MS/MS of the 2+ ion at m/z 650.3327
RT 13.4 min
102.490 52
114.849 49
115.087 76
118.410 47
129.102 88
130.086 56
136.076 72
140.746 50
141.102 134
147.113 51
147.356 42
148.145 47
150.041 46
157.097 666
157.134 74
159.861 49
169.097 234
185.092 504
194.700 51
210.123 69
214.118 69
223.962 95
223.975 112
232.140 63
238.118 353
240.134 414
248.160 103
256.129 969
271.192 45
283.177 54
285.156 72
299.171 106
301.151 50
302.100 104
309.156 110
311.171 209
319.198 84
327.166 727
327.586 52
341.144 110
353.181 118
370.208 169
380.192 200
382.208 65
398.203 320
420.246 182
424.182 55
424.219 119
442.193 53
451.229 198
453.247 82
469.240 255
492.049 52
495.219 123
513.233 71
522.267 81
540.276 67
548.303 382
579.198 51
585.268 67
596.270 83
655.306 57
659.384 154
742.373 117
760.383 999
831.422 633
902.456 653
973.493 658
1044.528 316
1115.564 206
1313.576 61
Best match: SPAAAAENGGDLVK
Probability: 0.90
PTMs: none
Calculated mass: 1298.6466 Da
Precursor mass error: +3.2 ppm
Backbone bonds with an ion: 6 of 13
Measured neutral mass: 1298.651 Da
Order not fixed by the main ion series: S1-P2, E7-V13
Marked peaks: 256.13: b3; 327.17: b4; 157.10: a2; 973.49: y10; 902.46: y9; 831.42: y8; 185.09: b2; 240.13: int PAA; 238.12: b3-H2O; 398.20: b5; 1044.53: y11; 469.24: b6; 169.10: int PA; 311.17: int PAAA; 1115.56: y12; 380.19: b5-H2O; 451.23: b6-H2O; 370.21: a5; 141.10: int PA-CO; 309.16: b4-H2O; 299.17: a4; 129.10: y1-H2O; 285.16: int AAAA; 214.12: int AAA; 382.21: int PAAAA; 130.09: y1-NH3; 147.11: y1

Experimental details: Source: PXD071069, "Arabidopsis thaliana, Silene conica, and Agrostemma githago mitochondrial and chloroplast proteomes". Recorded for this sample: organism: Arabidopsis thaliana; strain: Col-0; material: purified chloroplasts from rosette leaves; time: about 9 weeks after sowing; medium: potting mix, short day (10 h light); extract: PreOmics iST lysis, S-trap tryptic digest. The peptides come from proteins digested with trypsin. Spectra were acquired by HCD fragmentation; the instrument was Q Exactive HF.